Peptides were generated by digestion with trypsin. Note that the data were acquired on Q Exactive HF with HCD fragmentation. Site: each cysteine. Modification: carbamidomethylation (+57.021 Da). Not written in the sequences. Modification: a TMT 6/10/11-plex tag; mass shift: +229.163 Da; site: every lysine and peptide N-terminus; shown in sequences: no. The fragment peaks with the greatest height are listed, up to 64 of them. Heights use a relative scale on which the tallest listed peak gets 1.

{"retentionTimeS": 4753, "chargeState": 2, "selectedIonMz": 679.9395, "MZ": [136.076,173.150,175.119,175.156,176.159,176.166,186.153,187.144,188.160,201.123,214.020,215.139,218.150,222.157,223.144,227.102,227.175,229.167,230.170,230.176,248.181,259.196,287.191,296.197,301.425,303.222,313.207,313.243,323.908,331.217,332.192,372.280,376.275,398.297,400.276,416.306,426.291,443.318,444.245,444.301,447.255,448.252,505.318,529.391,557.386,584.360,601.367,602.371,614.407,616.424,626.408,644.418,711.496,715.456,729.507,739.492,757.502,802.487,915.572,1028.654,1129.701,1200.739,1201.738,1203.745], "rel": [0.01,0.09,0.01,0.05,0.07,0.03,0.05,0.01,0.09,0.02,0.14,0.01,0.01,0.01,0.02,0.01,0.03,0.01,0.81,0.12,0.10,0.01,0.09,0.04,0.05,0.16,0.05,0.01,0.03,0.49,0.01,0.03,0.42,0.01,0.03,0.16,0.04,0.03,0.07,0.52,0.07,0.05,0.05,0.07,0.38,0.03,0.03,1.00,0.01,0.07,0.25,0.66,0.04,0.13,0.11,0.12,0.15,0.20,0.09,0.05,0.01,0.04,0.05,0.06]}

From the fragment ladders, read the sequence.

The uncharged mass of the precursor at m/z 679.9395 (2+) is 1357.864 Da.

y fragments, read from the C-terminus, starting with one water and one proton (19.018):
y1 376.275: +357.257 = K(+229.16)
y2 505.318: +129.043 = E
y3 602.371: +97.053 = P
y4 715.456: +113.085 = L/I
y5 802.487: +87.031 = S
y6 915.572: +113.085 = L/I
y7 1028.654: +113.082 = L/I
What remains between the final y ion and the whole peptide (MH+)? 330.22 = T with the terminal +229.16

b series, N-terminal residue first, counted from a proton (1.007):
b1 331.217: +330.210 = T with the terminal +229.16
b2 444.301: +113.084 = L/I
b3 557.386: +113.085 = L/I
b4 644.418: +87.032 = S
b5 757.502: +113.084 = L/I
Last b ion to MH+ minus water: 583.36 = a gap (residues unknown)

The matched sequence, TLLSLPEK, has a theoretical mass of 1357.859 Da. The ladders do not distinguish L from I.

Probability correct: 99%
Assigned peaks: 602.371 [y3], 230.170 [intact tag], 644.418 [b4], 444.301 [b2], 331.217 [b1], 376.275 [y1], 557.386 [b3], 626.408 [b4-18], 802.487 [y5], 303.222 [a1], 416.306 [a2], 757.502 [b5], 715.456 [y4], 739.492 [b5-18], 729.507 [a5], 915.572 [y6], 529.391 [a3], 616.424 [a4], 505.318 [y2], 1028.654 [y7], 426.291 [b2-18], 584.360 [y3-18], 227.175 [int LL], 201.123 [int LS], 227.102 [int PE]